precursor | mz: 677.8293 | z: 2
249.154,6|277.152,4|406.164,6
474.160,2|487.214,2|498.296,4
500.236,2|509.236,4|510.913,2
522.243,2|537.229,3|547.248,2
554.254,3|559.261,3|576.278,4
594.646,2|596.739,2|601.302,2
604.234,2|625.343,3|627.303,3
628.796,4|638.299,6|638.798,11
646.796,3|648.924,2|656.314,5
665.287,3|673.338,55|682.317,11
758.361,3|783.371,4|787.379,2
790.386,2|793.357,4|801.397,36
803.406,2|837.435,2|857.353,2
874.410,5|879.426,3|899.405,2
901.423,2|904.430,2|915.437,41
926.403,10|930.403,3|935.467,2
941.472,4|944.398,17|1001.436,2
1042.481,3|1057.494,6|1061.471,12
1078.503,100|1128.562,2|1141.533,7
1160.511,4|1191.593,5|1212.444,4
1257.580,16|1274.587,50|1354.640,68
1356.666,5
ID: YIYNQPRQSW [confident]
Calculated mass: 1353.6466 Da; Precursor error: -1.9 ppm; Backbone bonds with an ion: 7 of 9; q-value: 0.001; Source protein: Ubiquitin carboxyl-terminal hydrolase 28 (USP28, Q96RU2); Position in protein: 604-613; Taxon: Homo sapiens; Stretches of unproven order: Q8-W10
Annotated peaks: a2 (249.154); b2 (277.152); internal-YNQ (406.164); b4-NH3 (537.229); b4 (554.254); y4-NH3 (559.261); y4 (576.278); y5-NH3 (656.314); b5-NH3 (665.287); y5 (673.338); b5 (682.317); y6 (801.397); y7 (915.437); b7 (935.467); y8-NH3 (1061.471); y8 (1078.503); y9 (1191.593); parent (1354.640)

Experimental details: The sample material stems from Homo sapiens. Conditions of this sample: material: pleural effusion cells; clinical group: epithelioid malignant pleural mesothelioma; extract: HLA class I peptides (W6/32 immunoprecipitation). The analysis was done without digesting the sample with a protease. Mass spectrometer: Bruker Daltonics timsTOF series.